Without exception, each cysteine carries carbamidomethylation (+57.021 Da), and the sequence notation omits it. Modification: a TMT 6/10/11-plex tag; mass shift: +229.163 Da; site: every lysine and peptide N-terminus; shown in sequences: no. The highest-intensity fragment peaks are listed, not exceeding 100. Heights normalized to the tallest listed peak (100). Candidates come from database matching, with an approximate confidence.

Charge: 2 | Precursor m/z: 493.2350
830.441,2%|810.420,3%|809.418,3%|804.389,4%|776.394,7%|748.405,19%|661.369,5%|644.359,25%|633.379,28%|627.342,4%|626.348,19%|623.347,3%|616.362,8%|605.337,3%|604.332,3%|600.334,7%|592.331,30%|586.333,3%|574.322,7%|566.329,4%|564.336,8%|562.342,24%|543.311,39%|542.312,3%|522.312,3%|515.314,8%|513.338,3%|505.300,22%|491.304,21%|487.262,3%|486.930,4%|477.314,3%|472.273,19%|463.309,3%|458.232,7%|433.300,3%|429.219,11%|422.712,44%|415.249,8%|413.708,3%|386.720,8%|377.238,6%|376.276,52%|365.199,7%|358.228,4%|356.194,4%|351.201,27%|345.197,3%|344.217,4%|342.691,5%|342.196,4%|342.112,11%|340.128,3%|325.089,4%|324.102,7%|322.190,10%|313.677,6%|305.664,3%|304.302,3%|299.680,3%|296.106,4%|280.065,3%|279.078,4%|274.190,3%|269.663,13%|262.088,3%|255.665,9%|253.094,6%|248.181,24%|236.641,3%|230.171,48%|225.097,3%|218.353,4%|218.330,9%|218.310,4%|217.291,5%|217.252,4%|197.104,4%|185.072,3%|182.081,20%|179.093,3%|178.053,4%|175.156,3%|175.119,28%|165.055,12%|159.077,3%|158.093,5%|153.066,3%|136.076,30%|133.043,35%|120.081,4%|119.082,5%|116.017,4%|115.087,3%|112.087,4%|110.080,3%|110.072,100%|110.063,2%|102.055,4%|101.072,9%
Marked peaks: 182.081 y1; 342.112 y2; 344.217 b1; 415.249 b2; 472.273 b3; 543.311 b4; 644.359 b5; 804.389 b6; 324.102 y2-H2O; 626.348 b5-H2O; 515.314 a4; 616.362 a5; 776.394 a6; 133.043 imm. C(cam); 136.076 imm. Y; 230.171 cleaved tag
Assignment: NAGATCY (near certain, 98%)
Modified residues: only the fixed ones
Explained intensity: 28%

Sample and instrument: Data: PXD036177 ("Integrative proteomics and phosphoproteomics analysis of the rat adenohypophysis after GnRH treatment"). This sample is of Rattus norvegicus origin. Conditions of this sample: material: adenohypophysis; multiplexed conditions: negative control and GnRH (gonadorelin) treated. Protease: trypsin. Fragment spectra were generated by HCD and measured on Q Exactive HF.